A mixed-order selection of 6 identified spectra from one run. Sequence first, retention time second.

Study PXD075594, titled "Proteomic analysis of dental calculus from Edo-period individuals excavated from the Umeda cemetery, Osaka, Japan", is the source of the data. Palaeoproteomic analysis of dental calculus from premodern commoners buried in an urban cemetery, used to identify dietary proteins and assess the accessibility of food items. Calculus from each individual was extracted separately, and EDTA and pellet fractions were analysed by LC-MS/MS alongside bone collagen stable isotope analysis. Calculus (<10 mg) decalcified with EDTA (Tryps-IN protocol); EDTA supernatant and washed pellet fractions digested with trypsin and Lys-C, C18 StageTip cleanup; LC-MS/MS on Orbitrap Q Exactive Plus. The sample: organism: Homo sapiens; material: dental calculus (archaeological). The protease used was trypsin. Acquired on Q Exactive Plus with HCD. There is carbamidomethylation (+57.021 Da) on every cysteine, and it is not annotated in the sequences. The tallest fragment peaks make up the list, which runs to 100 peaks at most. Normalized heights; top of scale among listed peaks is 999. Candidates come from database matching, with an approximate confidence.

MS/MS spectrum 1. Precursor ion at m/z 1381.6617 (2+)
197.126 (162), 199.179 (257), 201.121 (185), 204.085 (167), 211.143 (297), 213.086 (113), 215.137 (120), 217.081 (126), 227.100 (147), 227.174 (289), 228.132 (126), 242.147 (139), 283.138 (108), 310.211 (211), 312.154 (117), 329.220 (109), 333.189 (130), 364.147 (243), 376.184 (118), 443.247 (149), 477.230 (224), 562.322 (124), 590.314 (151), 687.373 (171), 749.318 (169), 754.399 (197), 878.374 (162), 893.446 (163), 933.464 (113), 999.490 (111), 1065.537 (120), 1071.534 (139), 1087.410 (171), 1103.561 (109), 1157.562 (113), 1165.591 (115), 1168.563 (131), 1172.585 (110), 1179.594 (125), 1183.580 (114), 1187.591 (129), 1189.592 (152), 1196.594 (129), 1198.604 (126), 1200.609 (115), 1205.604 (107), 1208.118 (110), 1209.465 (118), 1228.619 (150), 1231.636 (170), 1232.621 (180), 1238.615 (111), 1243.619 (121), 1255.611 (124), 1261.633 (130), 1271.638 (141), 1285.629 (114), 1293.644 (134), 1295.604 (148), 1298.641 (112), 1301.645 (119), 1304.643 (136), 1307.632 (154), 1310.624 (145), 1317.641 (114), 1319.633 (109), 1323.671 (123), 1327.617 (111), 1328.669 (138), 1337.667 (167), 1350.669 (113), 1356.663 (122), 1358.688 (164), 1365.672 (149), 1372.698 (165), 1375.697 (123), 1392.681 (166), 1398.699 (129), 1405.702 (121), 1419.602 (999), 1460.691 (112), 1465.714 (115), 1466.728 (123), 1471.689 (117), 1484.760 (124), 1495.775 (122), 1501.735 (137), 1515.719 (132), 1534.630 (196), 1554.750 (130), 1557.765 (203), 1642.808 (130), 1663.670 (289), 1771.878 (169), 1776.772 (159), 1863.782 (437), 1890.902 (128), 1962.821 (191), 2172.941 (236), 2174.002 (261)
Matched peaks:
333.189,y2 +WK
749.318,y5 +WDD
878.374,y6 +E
1209.465,y9 +SED
1419.602,y11 +PL
1534.630,y12 +D
1663.670,y13 +E
1776.772,y14 +I
1863.782,y15 +S
1962.821,y16 +V
227.174,b2 +LI
443.247,b4 +TD
590.314,b5 +F
687.373,b6 +P
310.211,b3-H2O
199.179,a2
562.322,a5
364.147,internal TDF
477.230,internal ITDF
Candidates:
1. LITDFPIVSIEDPLSEDEWDDWK (very high)
Recorded at 129.1 min

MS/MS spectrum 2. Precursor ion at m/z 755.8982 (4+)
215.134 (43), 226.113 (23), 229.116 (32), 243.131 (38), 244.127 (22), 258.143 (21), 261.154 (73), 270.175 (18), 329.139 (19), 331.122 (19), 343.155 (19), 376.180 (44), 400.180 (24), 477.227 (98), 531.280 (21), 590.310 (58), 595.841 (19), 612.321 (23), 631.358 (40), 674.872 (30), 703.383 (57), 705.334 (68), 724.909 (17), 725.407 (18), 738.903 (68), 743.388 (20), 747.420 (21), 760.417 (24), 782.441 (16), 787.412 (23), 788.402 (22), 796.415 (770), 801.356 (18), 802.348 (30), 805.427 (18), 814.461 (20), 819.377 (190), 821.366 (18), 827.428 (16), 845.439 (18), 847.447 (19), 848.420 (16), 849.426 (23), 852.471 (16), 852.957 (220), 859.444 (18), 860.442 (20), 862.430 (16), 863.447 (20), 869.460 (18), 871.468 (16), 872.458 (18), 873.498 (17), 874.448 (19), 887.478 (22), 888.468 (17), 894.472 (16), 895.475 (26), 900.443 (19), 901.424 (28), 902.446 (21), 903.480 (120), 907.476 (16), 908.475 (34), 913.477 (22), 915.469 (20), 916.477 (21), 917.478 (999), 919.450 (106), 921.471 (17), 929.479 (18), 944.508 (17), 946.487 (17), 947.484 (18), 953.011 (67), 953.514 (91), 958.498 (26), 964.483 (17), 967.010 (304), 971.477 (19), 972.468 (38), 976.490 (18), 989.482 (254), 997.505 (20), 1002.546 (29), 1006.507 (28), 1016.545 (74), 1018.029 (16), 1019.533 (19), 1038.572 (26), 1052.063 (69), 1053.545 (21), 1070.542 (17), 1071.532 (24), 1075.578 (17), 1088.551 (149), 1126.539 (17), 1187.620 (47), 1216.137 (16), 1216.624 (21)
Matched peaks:
261.154,y2 +NK
376.180,y3 +D
477.227,y4 +T
590.310,y5 +L
705.334,y6 +D
819.377,y7 +N
989.482,y9 +AV
1088.551,y10 +V
1187.620,y11 +V
907.476,b7
595.841,b10++ +ALV
631.358,b11++ +A
674.872,b12++ +S
703.383,b13++ +G
738.903,b14++ +A
796.415,b15++ +D
531.280,b15+++
852.957,b16++ +L
917.478,b17++ +E
967.010,b18++ +V
1016.545,b19++ +V
1052.063,b20++ +A
1216.137,b23++ +VND
244.127,y2-NH3
802.348,y7-NH3
900.443,y8-H2O
901.424,y8-NH3
971.477,y9-H2O
1070.542,y10-H2O
1071.532,y10-NH3
787.412,b15-H2O++
908.475,b17-H2O++
958.498,b18-NH3++
229.116,internal DL
243.131,internal LE
258.143,internal VAS
331.122,internal TDN
400.180,internal AVND
Candidates:
1. IGRNYFRALVASGADLEVVAVNDLTDNK (very high)
Recorded at 117.7 min

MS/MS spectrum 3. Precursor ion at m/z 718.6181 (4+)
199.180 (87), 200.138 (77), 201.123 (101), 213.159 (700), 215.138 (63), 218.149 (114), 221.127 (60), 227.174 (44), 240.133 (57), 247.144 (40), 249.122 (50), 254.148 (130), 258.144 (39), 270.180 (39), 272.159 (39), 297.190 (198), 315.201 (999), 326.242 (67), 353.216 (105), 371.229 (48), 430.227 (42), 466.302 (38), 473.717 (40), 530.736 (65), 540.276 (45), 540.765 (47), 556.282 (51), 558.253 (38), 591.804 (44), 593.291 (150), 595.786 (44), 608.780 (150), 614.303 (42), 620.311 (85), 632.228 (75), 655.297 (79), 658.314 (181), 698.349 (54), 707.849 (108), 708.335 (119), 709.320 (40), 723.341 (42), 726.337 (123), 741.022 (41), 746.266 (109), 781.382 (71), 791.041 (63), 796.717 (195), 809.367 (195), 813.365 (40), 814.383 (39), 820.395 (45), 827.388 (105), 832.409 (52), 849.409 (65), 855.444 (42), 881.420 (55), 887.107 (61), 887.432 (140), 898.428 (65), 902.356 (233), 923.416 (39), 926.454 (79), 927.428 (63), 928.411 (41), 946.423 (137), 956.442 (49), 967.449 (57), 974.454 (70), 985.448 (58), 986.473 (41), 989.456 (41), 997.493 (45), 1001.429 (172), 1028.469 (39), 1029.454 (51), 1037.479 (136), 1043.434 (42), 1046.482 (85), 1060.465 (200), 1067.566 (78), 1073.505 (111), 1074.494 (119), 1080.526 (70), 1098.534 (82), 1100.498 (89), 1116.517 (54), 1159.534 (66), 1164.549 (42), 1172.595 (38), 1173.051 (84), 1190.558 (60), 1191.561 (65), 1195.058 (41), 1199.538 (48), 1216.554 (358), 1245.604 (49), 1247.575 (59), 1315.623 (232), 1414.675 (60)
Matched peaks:
218.149,y2 +AK
315.201,y3 +P
430.227,y4 +D
593.291,y5 +Y
809.367,y7 +TD
946.423,y8 +H
473.717,y8++
1060.465,y9 +N
530.736,y9++
1159.534,y10 +V
1216.554,y11 +G
608.780,y11++
1315.623,y12 +V
658.314,y12++
707.849,y13++ +V
781.382,y14++ +F
989.456,y18++
1046.482,y19++ +N
796.717,y22+++ +PAK
820.395,y23+++ +A
849.409,y24+++ +S
887.107,y25+++ +I
213.159,b2 +VI
326.242,b3 +I
200.138,y2-H2O
201.123,y2-NH3
297.190,y3-H2O
928.411,y8-H2O
1043.434,y9-NH3
1199.538,y11-NH3
1037.479,y19-H2O++
466.302,b5-H2O
199.180,internal II-CO
221.127,internal TF-CO
227.174,internal II
240.133,internal APA
247.144,internal FV
249.122,internal TF
254.148,internal ISA-H2O
272.159,internal ISA
540.276,internal PAKNE
655.297,internal PAKNED
Candidates:
1. VIISAPAKNEDATFVVGVNHTDYDPAK (very high)
Recorded at 86.9 min

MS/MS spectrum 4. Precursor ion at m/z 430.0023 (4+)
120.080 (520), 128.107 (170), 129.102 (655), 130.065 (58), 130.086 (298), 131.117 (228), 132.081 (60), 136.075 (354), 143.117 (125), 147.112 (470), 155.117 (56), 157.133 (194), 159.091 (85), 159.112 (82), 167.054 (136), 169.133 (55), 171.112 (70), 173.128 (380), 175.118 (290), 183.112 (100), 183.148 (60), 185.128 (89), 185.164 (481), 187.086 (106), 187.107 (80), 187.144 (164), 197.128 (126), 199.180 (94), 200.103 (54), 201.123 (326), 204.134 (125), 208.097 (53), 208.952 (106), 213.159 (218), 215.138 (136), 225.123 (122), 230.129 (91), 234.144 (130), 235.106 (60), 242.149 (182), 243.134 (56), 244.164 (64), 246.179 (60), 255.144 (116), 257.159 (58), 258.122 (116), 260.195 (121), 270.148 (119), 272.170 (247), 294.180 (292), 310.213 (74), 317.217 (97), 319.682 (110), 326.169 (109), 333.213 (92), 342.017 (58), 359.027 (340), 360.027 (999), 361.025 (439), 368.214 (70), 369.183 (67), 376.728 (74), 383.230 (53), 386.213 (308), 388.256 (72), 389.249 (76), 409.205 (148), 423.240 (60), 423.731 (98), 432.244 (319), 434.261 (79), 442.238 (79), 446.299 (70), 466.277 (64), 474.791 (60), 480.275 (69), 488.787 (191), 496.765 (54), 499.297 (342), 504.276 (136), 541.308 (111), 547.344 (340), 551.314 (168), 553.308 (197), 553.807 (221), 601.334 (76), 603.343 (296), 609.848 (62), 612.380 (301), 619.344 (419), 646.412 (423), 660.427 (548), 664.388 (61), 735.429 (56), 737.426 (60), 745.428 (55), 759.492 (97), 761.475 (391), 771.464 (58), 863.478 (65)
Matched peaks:
175.118,y1 +R
272.170,y2 +P
386.213,y3 +N
499.297,y4 +L
612.380,y5 +L
664.388,b5
735.429,b6 +A
368.214,b6++
863.478,b7 +Q
432.244,b7++
488.787,b8++ +L
553.308,b9++ +E
609.848,b10++ +L
255.144,y2-NH3
369.183,y3-NH3
423.240,b7-H2O++
423.731,b7-NH3++
480.275,b8-NH3++
601.334,b10-NH3++
553.807,b9++ M+1
Candidates:
1. KRHEIAQLELLNPR (very high)
Recorded at 62.8 min

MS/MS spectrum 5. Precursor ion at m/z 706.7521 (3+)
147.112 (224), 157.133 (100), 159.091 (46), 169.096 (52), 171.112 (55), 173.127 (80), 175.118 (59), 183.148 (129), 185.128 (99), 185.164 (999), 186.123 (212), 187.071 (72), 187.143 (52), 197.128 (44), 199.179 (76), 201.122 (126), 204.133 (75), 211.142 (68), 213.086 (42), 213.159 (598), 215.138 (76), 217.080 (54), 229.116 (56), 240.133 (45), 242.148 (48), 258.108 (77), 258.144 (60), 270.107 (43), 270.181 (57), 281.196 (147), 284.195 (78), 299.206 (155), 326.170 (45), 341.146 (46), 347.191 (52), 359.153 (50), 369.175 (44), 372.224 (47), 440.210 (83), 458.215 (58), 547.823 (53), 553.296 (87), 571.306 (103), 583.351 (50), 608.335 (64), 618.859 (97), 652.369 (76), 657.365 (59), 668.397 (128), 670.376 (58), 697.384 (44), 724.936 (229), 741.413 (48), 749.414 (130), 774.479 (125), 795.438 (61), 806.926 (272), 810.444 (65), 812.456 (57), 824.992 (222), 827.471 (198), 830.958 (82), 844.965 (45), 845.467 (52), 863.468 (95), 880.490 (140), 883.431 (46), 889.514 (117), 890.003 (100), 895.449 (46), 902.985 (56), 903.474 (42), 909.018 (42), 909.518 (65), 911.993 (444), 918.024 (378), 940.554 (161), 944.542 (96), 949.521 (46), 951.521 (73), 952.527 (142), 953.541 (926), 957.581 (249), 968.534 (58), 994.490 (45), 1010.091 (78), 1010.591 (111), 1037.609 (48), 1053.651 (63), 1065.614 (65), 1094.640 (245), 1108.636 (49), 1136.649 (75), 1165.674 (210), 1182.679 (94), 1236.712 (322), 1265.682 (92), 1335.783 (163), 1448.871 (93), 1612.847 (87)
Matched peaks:
147.112,y1 +K
957.581,y9
1094.640,y10 +H
547.823,y10++
1165.674,y11 +A
1236.712,y12 +A
618.859,y12++
1335.783,y13 +V
668.397,y13++
1448.871,y14 +L
724.936,y14++
824.992,y16++ +TV
889.514,y17++ +E
918.024,y18++ +G
953.541,y19++ +A
1010.091,y20++ +L
213.159,b2 +VL
284.195,b3 +A
571.306,b6 +GET
670.376,b7 +V
844.965,b17++
880.490,b18++ +A
940.554,y9-NH3
909.018,y18-H2O++
909.518,y18-NH3++
944.542,y19-H2O++
553.296,b6-H2O
652.369,b7-H2O
185.164,a2
157.133,internal LA-CO
171.112,internal VA
173.127,internal TV-CO
185.128,internal LA
187.071,internal GE
201.122,internal TV
242.148,internal LAG
258.108,internal AGE
359.153,internal AGET
845.467,b17++ M+1
1010.591,y20++ M+1
Candidates:
1. VLAGETVLVAAHGNSLRALVK (very high)
Recorded at 93.6 min

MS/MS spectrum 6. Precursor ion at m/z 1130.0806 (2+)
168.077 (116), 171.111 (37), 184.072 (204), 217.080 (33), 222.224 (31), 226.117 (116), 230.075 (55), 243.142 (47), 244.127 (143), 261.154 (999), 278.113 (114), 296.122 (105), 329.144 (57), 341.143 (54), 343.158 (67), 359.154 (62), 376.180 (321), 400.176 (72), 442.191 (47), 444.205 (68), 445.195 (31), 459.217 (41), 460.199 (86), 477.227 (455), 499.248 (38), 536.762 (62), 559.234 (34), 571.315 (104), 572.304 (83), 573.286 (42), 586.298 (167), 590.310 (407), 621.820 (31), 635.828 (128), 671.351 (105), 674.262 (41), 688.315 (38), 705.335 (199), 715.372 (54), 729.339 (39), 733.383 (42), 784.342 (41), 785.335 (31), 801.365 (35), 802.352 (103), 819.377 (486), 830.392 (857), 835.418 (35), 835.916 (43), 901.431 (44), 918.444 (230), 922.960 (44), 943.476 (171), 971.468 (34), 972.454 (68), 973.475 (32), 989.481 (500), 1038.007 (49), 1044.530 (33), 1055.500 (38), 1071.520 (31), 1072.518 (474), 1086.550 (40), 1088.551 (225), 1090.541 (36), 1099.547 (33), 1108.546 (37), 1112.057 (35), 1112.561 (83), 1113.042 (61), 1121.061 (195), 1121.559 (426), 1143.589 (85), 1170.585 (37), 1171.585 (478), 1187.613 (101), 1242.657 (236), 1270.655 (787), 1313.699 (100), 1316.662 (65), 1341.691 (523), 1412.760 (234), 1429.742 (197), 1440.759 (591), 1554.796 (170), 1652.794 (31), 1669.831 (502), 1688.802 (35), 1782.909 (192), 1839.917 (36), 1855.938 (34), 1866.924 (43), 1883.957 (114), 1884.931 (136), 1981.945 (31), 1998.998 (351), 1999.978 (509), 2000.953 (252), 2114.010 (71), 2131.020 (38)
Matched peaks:
261.154,y2 +NK
376.180,y3 +D
477.227,y4 +T
590.310,y5 +L
705.335,y6 +D
819.377,y7 +N
918.444,y8 +V
989.481,y9 +A
1088.551,y10 +V
1187.613,y11 +V
1316.662,y12 +E
1429.742,y13 +I
922.960,y17++
1038.007,y19++ +TE
571.315,b5
715.372,b7 +GS
830.392,b8 +D
943.476,b9 +I
1072.518,b10 +E
536.762,b10++
1171.585,b11 +V
586.298,b11++
1270.655,b12 +V
635.828,b12++
1341.691,b13 +A
671.351,b13++
1440.759,b14 +V
1554.796,b15 +N
1669.831,b16 +D
835.418,b16++
1782.909,b17 +L
1883.957,b18 +T
1998.998,b19 +D
243.142,y2-H2O
244.127,y2-NH3
359.154,y3-NH3
459.217,y4-H2O
460.199,y4-NH3
572.304,y5-H2O
573.286,y5-NH3
688.315,y6-NH3
801.365,y7-H2O
802.352,y7-NH3
971.468,y9-H2O
972.454,y9-NH3
1071.520,y10-NH3
1170.585,y11-NH3
835.916,y16-H2O++
1055.500,b10-NH3
1652.794,b16-NH3
1866.924,b18-NH3
1981.945,b19-NH3
1044.530,a10
1143.589,a11
1242.657,a12
1313.699,a13
1412.760,a14
1121.061,precursor-H2O++
1121.559,precursor-NH3++
171.111,internal VA
217.080,internal TD
230.075,internal ND
329.144,internal VND
343.158,internal NDL
400.176,internal AVND
444.205,internal NDLT
Candidates:
1. ALTERGSDIEVVAVNDLTDNK (very high)
Recorded at 90.8 min